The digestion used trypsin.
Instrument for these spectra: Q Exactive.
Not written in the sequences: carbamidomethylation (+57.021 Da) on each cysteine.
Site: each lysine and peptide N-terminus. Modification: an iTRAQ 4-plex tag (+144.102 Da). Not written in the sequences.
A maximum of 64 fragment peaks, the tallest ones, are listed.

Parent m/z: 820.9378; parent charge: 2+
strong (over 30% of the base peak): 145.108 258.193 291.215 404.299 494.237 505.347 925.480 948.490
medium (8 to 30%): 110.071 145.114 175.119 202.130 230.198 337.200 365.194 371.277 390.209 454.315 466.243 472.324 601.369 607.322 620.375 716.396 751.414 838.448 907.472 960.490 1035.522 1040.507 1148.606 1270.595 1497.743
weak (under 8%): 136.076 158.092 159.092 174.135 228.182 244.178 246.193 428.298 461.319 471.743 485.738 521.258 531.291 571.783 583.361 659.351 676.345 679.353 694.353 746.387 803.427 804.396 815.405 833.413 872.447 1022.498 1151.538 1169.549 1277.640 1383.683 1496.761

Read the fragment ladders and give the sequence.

The precursor ion (m/z 820.9378, charge 2+) has a neutral mass of 1639.861 Da.

Here is the y series, read from the C-terminus and starting from water plus a proton (19.018):
y1 291.215: +272.197 = K(+144.10)
y2 404.299: +113.084 = L/I
y3 505.347: +101.048 = T
y4 620.375: +115.028 = D
y5 751.414: +131.039 = M
y6 838.448: +87.034 = S
y7 925.480: +87.032 = S
y8 1040.507: +115.027 = possibly D
y9 1169.549: +129.042 = E
y10 1270.595: +101.046 = T
y11 1383.683: +113.088 = L/I
From the final y ion to the full peptide (MH+): 257.19 = L/I with the terminal +144.10

b ions read from the N-terminal end; the starting point is a proton (1.007):
b1 258.193: +257.186 = L/I with the terminal +144.10
b2 371.277: +113.084 = L/I
b3 472.324: +101.047 = T
b4 601.369: +129.045 = E
b5 716.396: +115.027 = possibly D
b6 803.427: +87.031 = S

These singly charged ions give only part of the sequence: LLTE[115.027 Da]SSMDTLK. Mass does not tell L from I, so L stands for either.

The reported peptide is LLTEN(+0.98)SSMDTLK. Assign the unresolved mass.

N(+0.98) accounts for the 115.027 gap (calc. 115.027).
Total: 1639.858 Da calculated, 1639.861 Da from the precursor.

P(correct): 99%
Ions assigned: y1 291.215 | y2 404.299 | y3 505.347 | y4 620.375 | y5 751.414 | y6 838.448 | y7 925.480 | y8 1040.507 | y9 1169.549 | y10 1270.595 | y11 1383.683 | b1 258.193 | b2 371.277 | b3 472.324 | b4 601.369 | b5 716.396 | b6 803.427 | y7-H2O 907.472 | y8-H2O 1022.498 | y9-H2O 1151.538 | b3-H2O 454.315 | b4-H2O 583.361 | b7-H2O 872.447 | a1 230.198 | whole tag 145.108